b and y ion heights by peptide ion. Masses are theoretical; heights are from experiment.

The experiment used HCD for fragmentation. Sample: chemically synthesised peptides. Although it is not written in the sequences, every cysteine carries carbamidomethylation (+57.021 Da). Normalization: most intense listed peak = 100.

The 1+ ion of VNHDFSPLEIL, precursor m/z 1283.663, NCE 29
351.18 20 b3
466.20 31 b4
584.37 20 y5
613.27 39 b5
700.30 100 b6
910.44 27 b8
1039.48 86 b9
1070.55 29 y9
1152.57 60 b10

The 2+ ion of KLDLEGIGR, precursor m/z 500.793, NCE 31
175.12 59 y1
232.14 5 y2
242.19 13 b2
345.22 4 y3
357.21 11 b3
402.25 32 y4
470.30 4 b4
531.29 30 y5
599.34 3 b5
644.37 52 y6
759.40 100 y7
769.45 1 b7
826.47 1 b8
872.48 68 y8

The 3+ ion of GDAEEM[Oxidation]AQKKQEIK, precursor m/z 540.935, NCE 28
147.11 4 y1
173.06 21 b2
244.09 10 b3
373.14 4 b4
387.25 4 y6++
451.28 2 y7++
486.80 6 y8++
560.31 13 y9++
624.83 57 y10++
645.39 3 y5
689.36 62 y11++
724.87 100 y12++

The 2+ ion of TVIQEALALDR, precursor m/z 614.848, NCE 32
175.12 25 y1
201.12 96 b2
290.15 13 y2
294.18 3 y5++
314.21 11 b3
403.23 17 y3
458.25 7 y8++
474.27 44 y4
514.79 5 y9++
571.31 3 b5
587.35 37 y5
642.35 3 b6
658.39 63 y6
787.43 100 y7
915.49 81 y8
1028.57 67 y9

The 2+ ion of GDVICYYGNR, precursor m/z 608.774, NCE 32
173.06 4 b2
175.12 6 y1
272.12 47 b3
289.16 2 y2
346.18 16 y3
385.21 4 b4
416.67 4 y6++
473.22 2 y7++
509.25 25 y4
672.31 41 y5
832.34 100 y6
928.39 1 b8
945.42 27 y7
1044.49 2 y8

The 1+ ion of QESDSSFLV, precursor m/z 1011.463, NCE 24
231.17 2 y2
258.11 7 b2
345.14 4 b3
378.24 4 y3
460.17 14 b4
465.27 4 y4
547.20 17 b5
552.30 2 y5
634.23 25 b6
667.33 3 y6
754.36 12 y7
781.30 68 b7
894.38 100 b8

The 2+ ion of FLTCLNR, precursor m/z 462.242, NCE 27
175.12 2 y1
261.16 17 b2
281.64 2 y4++
289.16 3 y2
332.17 8 y5++
362.21 2 b3
388.71 2 y6++
402.25 9 y3
562.28 19 y4
663.32 100 y5
776.41 11 y6

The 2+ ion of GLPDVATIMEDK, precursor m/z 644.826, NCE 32
147.11 5 y1
171.11 7 b2
262.14 17 y2
268.17 3 b3
383.19 12 b4
391.18 9 y3
482.26 4 b5
522.22 24 y4
559.77 100 y10++
635.31 15 y5
736.35 38 y6
807.39 60 y7
906.46 42 y8
1021.49 44 y9
1118.54 28 y10

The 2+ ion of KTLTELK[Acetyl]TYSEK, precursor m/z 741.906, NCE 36
147.11 56 y1
230.15 33 b2
276.16 31 y2
343.23 8 b3
363.19 67 y3
526.25 69 y4
573.32 8 b5
627.30 100 y5
686.41 23 b6
797.40 56 y6
856.51 8 b7
910.49 64 y7
957.56 21 b8
1039.53 41 y8
1140.58 77 y9
1253.66 46 y10
1336.70 5 b11
1354.71 46 y11

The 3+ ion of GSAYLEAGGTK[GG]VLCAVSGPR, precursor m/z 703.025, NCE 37
145.06 5 b2
175.12 4 y1
216.10 10 b3
272.17 4 y2
329.19 16 y3
379.16 8 b4
416.23 36 y4
492.25 2 b5
515.29 22 y5
586.33 37 y6
600.83 5 y10++
621.29 1 b6
651.35 4 y11++
679.86 2 y12++
692.33 2 b7
708.37 3 y13++
743.89 2 y14++
746.36 78 y7
808.41 3 y15++
859.45 100 y8
864.96 1 y16++
958.51 61 y9
1200.65 11 y10
1301.70 3 y11
1358.72 4 y12
1415.74 7 y13
1486.78 4 y14

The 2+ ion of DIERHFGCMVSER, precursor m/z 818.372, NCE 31
175.12 36 y1
229.12 5 b2
508.22 8 b8++
514.26 13 b4
561.74 14 y9++
573.74 11 b9++
623.28 7 b10++
639.80 36 y10++
651.32 6 b5
704.32 5 y11++
760.86 100 y12++
798.39 8 b6
838.35 15 y7
985.42 19 y8
1122.48 24 y9
1245.55 7 b10
1461.62 15 b12